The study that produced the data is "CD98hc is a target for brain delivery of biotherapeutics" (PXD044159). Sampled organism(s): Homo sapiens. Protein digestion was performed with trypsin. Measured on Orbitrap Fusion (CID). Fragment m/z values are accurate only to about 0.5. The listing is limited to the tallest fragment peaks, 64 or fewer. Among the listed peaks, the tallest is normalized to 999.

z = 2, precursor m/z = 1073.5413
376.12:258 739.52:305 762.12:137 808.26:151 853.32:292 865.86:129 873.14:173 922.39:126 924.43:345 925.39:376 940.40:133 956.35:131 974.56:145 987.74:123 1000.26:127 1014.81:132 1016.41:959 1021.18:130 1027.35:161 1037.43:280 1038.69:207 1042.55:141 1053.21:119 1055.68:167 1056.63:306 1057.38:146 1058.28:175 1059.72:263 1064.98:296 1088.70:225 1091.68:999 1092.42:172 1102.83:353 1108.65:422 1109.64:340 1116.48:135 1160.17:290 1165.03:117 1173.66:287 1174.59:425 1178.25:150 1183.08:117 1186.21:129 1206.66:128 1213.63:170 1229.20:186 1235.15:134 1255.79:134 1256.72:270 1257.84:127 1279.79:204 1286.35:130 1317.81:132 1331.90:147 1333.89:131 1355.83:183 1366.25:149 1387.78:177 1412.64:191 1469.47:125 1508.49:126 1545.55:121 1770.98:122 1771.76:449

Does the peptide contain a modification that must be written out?
Yes, report a TMT 6/10/11-plex tag on K17.

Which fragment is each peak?
376.12 y1+, 739.52 y4+, 762.12 b7+, 853.32 y5+, 873.14 b8-H2O+, 924.43 y6+, 987.74 y15++, 1016.41 y16++, 1037.43 y7+, 1108.65 y8+, 1109.64 y8+ M+1, 1255.79 y9+

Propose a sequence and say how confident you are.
{"DGMLDDDEFALANHLIK(tmt)": 0.99}

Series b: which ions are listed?
b7.